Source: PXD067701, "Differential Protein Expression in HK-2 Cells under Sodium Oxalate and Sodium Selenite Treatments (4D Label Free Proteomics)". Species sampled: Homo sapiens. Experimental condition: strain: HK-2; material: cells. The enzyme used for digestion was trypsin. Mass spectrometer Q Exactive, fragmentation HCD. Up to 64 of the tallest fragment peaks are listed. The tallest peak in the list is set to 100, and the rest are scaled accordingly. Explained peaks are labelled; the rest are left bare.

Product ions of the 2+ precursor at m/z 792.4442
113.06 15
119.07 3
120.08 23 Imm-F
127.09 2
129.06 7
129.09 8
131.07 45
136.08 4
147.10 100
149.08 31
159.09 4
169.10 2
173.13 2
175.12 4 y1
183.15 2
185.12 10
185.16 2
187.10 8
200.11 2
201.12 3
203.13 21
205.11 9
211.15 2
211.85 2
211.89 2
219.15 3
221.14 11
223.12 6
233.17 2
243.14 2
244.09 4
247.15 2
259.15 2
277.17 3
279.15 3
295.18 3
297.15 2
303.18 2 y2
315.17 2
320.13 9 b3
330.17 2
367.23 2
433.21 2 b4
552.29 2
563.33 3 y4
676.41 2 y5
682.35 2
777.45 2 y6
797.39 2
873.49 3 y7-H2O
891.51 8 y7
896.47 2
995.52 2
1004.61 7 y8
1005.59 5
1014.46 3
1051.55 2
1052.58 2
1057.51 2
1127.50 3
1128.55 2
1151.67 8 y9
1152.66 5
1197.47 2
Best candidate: DGFLFLNTLFIQR
Match probability: 90%
Mass error: +14.6 ppm | Protein: Mitochondrial Rho GTPase 2 (RHOT2, Q8IXI1) | Location: 249-261 | Observed mass: 1582.874 Da | Stretches of unproven order: D1-F3, F10-I11